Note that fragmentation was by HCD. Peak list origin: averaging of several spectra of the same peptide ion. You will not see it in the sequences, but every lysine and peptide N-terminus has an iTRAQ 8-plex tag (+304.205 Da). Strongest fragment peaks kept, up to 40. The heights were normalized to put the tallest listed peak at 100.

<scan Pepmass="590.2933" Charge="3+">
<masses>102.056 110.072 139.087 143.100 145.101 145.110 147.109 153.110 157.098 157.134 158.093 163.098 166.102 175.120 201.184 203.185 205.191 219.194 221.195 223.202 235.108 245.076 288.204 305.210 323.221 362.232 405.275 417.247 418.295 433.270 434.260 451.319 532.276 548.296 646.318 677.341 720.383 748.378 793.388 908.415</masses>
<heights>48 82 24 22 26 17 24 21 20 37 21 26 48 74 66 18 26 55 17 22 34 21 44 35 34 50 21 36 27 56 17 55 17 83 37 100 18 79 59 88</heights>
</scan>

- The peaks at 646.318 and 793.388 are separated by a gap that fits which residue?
  With a residue mass of 147.068, phenylalanine (F) matches the gap of 147.070.

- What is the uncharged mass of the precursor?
  1767.858 Da = 3 × (m/z − 1.00728).

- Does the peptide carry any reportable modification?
  Yes, the peptide carries deamidation on N3.

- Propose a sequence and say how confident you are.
  GAN[Deamidated]EAIDFNDELR
Conf.: very strong, 99%
Alternatives: n/a

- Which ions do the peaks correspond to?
  - 102.06: imm E
- 158.09: y1-NH3+
- 175.12: y1+
- 245.08: internal-N[Deamidated]E
- 288.20: y2+
- 305.21: cleaved tag
- 362.23: b1+
- 405.28: a2+
- 417.25: y3+
- 433.27: b2+
- 532.28: y4+
- 548.30: b3+
- 646.32: y5+
- 677.34: b4+
- 720.38: a5+
- 748.38: b5+
- 793.39: y6+
- 908.42: y7+

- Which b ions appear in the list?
  b1, b2, b3, b4 and b5.